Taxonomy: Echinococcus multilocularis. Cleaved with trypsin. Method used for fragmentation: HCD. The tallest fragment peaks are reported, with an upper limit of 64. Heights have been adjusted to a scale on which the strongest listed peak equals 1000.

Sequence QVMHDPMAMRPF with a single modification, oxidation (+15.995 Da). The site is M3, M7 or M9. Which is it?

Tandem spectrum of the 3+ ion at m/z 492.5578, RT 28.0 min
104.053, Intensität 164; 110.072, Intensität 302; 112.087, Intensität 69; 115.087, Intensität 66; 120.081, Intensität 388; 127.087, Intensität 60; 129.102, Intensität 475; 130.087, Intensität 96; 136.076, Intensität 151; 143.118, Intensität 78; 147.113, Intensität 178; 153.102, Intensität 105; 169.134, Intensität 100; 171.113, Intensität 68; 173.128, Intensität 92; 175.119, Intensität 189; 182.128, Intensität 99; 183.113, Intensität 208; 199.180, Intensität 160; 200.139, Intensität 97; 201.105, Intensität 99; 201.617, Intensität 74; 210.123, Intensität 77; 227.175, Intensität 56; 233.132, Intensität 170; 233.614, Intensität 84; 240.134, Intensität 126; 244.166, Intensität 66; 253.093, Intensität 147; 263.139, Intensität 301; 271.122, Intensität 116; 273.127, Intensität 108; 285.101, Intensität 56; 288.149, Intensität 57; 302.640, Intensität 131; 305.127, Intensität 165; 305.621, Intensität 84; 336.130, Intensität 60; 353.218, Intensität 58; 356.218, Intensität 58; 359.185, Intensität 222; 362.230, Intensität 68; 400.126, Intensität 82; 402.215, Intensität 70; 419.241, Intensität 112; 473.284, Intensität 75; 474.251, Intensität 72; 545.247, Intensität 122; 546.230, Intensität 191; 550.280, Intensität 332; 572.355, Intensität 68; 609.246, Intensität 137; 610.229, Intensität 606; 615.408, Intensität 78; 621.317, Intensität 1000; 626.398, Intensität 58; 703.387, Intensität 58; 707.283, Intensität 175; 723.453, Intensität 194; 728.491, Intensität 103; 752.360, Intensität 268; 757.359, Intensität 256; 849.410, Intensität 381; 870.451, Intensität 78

Fits M3, not M7: y6 at 752.360 and y7 at 849.410. What is seen for y4 at 550.280, y5 at 621.317 and y7 at 849.410 fits M3 and does not fit M9. The modification resides on M3; written in full, QVM(ox)HDPMAMRPF.

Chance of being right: 99%
Matched peaks:
y2 263.139
y3 419.241
y3^2 210.123
y4 550.280
y5 621.317
y6 752.360
y7 849.410
y3-NH3 402.215
b5-H2O 609.246
b5-NH3 610.229
b5-H2O^2 305.127
b5-NH3^2 305.621
b6-NH3 707.283
a2 200.139
int HD 253.093
int M(ox)H 285.101
int MR 288.149
int AMR 359.185
int M(ox)HD 400.126
imm M 104.053
imm H 110.072
imm R-NH3 112.087
imm F 120.081